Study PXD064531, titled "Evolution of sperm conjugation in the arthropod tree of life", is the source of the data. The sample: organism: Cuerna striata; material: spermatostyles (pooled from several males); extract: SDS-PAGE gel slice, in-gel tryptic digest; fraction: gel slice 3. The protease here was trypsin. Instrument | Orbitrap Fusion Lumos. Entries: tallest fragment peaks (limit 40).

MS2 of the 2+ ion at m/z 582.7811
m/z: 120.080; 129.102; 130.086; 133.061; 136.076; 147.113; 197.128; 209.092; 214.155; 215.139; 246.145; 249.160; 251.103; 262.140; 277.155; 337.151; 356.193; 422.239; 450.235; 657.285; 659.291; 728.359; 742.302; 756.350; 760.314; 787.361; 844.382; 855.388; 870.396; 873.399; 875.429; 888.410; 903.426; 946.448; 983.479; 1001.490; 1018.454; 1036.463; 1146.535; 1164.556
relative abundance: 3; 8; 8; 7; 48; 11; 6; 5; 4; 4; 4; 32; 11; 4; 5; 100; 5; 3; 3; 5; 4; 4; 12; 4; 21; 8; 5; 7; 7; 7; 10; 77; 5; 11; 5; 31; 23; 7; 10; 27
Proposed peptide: YLTQEVFDK with a sodium ion in place of a proton (+21.982 Da) (unlocalised) [0.90]
Source protein: arginine kinase (g.35283, A0A1B6EIN3)
Neutral mass: 1163.548 Da
Interpreted peaks:
F immonium: 120.08
y1-H2O: 129.10
y1-NH3: 130.09
Y immonium: 136.08
y1: 147.11
internal LT-H2O: 197.13
internal LT: 215.14
a2: 249.16
y2: 262.14
b2: 277.16
b5: 657.29
a6: 728.36
b6: 756.35
y6: 787.36
y7-H2O: 870.40
a7: 875.43
y7: 888.41
b7: 903.43
y8-H2O: 983.48
y8: 1001.49
b8: 1018.45
precursor: 1164.56